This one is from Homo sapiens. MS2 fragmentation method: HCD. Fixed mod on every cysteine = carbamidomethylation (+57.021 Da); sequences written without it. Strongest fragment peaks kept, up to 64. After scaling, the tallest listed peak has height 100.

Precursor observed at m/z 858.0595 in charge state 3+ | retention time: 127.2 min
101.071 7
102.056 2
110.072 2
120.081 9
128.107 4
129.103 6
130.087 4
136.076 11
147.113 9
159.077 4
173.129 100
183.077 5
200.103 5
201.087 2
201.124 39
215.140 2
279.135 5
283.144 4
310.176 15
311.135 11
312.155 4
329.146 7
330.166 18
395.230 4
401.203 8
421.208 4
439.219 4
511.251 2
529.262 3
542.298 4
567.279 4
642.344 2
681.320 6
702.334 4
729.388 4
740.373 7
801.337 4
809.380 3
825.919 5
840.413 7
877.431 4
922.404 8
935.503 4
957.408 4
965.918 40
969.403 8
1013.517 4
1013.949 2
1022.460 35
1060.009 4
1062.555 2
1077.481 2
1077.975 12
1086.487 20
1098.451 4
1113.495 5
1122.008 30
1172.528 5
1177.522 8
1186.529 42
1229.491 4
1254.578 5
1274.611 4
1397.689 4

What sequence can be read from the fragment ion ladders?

The precursor at m/z 858.0595, charge 3+, has a neutral mass of 2571.157 Da.

y-ion ladder, read starting at the C-terminus, from H2O plus a proton (19.018):
y1 147.113: +128.095 = K
y2 310.176: +163.063 = Y
y3 439.219: +129.043 = E
y4 567.279: +128.060 = Q
y5 681.320: +114.041 = N
y6 809.380: +128.060 = Q
y7 969.403: +160.023 = C(+57.02)
y8 1098.451: +129.048 = E
y9 1229.491: +131.040 = M
Gap between the last y ion and the whole peptide (MH+): 1342.67 = unidentified residues

Series: b; read from: N-terminus; start: a proton (1.007):
b2 201.124: +200.117 = a gap, perhaps L/I + S, or T + V
b3 330.166: +129.042 = E
b4 401.203: +71.037 = A
b5 529.262: +128.059 = Q
b6 642.344: +113.082 = L/I

b 642.344 plus y 1229.491 differs from the neutral mass plus two protons by 701.34 = unidentified residues

Result: <200.117>EAQL<701.34>MECQNQEYK, incomplete where a mass is shown. I and L are not distinguished.

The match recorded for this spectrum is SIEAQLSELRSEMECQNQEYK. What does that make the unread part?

SI weighs 200.116, for the gap of 200.117.
SELRSE weighs 701.334, for the gap of 701.34.
Whole peptide: calculated 2571.158 Da, measured 2571.157.

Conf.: secure
Fragment ions: 101.071 -> imm. Q; 102.056 -> imm. E; 129.103 -> y1-18; 130.087 -> y1-17; 136.076 -> imm. Y; 147.113 -> y1; 173.129 -> a2; 183.077 -> int(EA-18); 200.103 -> int(AQ); 201.087 -> int(EA); 201.124 -> b2; 310.176 -> y2; 311.135 -> int(EAQ-18); 312.155 -> b3-18; 329.146 -> int(EAQ); 330.166 -> b3; 401.203 -> b4; 421.208 -> y3-18; 439.219 -> y3; 511.251 -> b5-18; 529.262 -> b5; 567.279 -> y4; 642.344 -> b6; 681.320 -> y5; 801.337 -> y12^2+; 809.380 -> y6; 840.413 -> b8-18; 922.404 -> y14^2+; 957.408 -> y15-17^2+; 965.918 -> y15^2+; 969.403 -> y7; 1013.949 -> y16-17^2+; 1022.460 -> y16^2+; 1077.481 -> y17-18^2+; 1077.975 -> y17-17^2+; 1086.487 -> y17^2+; 1098.451 -> y8; 1113.495 -> y18-17^2+; 1122.008 -> y18^2+; 1177.522 -> y19-18^2+; 1186.529 -> y19^2+; 1229.491 -> y9